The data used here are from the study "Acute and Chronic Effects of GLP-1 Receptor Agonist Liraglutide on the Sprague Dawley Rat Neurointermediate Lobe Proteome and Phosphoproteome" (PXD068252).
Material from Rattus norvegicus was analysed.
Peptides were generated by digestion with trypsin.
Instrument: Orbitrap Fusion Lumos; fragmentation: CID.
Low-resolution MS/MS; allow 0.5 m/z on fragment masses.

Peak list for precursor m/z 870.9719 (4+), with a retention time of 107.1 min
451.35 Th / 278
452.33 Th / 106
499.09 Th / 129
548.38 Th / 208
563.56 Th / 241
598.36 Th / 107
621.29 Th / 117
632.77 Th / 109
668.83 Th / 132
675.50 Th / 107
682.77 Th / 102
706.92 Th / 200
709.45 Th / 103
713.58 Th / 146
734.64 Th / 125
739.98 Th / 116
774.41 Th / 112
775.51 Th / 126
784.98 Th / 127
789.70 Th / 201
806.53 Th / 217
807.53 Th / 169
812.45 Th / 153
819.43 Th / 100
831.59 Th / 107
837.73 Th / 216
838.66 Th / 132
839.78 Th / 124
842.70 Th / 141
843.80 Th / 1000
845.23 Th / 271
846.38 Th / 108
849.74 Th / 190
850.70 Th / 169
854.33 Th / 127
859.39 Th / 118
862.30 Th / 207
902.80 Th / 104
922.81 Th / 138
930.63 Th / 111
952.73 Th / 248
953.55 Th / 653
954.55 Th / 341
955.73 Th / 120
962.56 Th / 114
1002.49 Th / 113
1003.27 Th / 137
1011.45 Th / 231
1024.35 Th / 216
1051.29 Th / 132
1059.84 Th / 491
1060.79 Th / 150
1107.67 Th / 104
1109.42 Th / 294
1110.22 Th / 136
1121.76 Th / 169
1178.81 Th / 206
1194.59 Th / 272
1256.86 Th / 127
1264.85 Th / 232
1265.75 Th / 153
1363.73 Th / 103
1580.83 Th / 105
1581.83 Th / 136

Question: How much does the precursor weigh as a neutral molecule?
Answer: 3479.858 Da. Working: subtract the proton mass 1.00728 from the m/z, then multiply by 4.

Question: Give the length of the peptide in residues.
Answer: Number of residues: 22.

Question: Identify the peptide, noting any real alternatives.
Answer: [TMTpro]-DVSSLFPDVVNC[Carbamidomethyl]M[Oxidation]QTDNLELK[TMTpro]K[TMTpro]
Posterior probability: 0.90
Alternative assignments: [TMTpro]-PGYALFPDVVNC[Carbamidomethyl]M[Oxidation]QTDNLELK[TMTpro]K[TMTpro], 0.10
The evidence is split between these peptides.

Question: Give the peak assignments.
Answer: 451.35 (y1), 452.33 (y1+i), 499.09 (y3^2), 563.56 (y4^2), 675.50 (b4-H2O), 706.92 (y12^3), 734.64 (y7^2), 784.98 (y8^2), 806.53 (b5), 819.43 (b12^2), 843.80 (y16^3), 922.81 (y10^2), 953.55 (b6), 954.55 (b6+i), 1002.49 (y11^2), 1059.84 (y12^2), 1109.42 (y13^2), 1178.81 (b18^2), 1264.85 (y16^2 or b9), 1363.73 (b10)

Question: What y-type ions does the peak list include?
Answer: y1, y3, y4, y7, y8, y10, y11, y12, y13 and y16.